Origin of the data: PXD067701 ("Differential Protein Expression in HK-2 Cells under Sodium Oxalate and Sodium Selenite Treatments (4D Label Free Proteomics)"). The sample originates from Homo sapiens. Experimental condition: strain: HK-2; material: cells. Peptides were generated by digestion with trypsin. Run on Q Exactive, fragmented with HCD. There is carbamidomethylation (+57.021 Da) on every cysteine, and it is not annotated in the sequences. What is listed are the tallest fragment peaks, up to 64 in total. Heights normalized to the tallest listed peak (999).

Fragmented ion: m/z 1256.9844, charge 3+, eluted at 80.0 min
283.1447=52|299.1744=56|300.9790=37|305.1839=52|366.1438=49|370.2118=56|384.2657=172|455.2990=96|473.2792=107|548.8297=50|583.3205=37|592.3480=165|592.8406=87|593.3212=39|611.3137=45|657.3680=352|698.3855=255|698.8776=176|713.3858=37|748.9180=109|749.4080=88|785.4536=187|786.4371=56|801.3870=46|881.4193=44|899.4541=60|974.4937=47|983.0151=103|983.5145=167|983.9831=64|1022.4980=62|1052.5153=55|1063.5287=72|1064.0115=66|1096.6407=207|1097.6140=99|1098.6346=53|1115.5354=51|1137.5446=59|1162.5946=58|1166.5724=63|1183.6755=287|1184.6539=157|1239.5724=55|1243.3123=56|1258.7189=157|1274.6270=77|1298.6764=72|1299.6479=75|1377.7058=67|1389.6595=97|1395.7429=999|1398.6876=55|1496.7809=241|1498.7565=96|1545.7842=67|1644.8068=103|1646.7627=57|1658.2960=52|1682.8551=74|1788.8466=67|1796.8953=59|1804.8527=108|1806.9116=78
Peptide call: LVK(carb)AFQYVETHGEVCPANWTPDSPTIKPSPAASK (confidence 80%); else (carb)-LVKAFQYVETHGEVCPANWTPDSPTIKPSPAASK (confidence 10%)
These differ only in where the modification sits.
Annotation for the leading candidate:
ion	m/z
y3 +ASK	305.18
y5 +PA	473.28
y7 +PS	657.37
y8 +K	785.45
y11 +PTI	1096.64
y11^2	548.83
y12 +S	1183.68
y12^2	592.35
y13 +D	1298.68
y14 +P	1395.74
y14^2	698.39
y15 +T	1496.78
y15^2	748.92
y16 +W	1682.86
y17 +N	1796.90
y19^2 +PA	983.02
b3 +LVK(carb)	384.27
b4 +A	455.30
b13	1545.78
b14 +V	1644.81
b15 +C	1804.85
y19-17^2	974.49
b6-17	713.39
y19^2 13C	983.51